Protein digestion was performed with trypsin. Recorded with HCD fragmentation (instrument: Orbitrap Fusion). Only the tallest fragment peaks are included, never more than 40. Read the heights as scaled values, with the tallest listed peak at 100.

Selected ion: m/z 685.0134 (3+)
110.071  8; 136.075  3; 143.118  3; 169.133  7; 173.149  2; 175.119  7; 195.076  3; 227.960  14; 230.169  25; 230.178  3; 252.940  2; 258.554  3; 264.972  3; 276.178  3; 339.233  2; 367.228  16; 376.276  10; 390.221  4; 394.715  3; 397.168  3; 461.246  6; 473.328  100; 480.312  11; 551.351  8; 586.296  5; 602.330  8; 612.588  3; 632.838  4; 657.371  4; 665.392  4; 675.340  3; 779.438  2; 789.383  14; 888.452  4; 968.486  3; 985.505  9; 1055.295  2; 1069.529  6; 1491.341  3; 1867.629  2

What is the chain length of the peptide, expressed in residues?
17 residues in total.

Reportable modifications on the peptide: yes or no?
Yes. To be listed: a TMT 6/10/11-plex tag on the N-terminus.

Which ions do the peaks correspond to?
175.119 (y1 +R); 461.246 (y4 +SQA); 675.340 (y6 +VD); 789.383 (y7 +N); 888.452 (y8 +V); 985.505 (y9 +P); 367.228 (b1 +(+229.16)-H); 480.312 (b2 +L); 551.351 (b3 +A); 276.178 (b3(2+)); 665.392 (b4 +N); 779.438 (b5 +N); 390.221 (b5(2+)); 968.486 (y9-17); 339.233 (a1); 110.071 (Imm-H); 230.169 (intact tag)

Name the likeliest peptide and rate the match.
(+229.16)-HLANNSSDPVNVDSQAR
Reliability: high, 99%
Not ruled out: none close

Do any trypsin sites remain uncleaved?
It has none.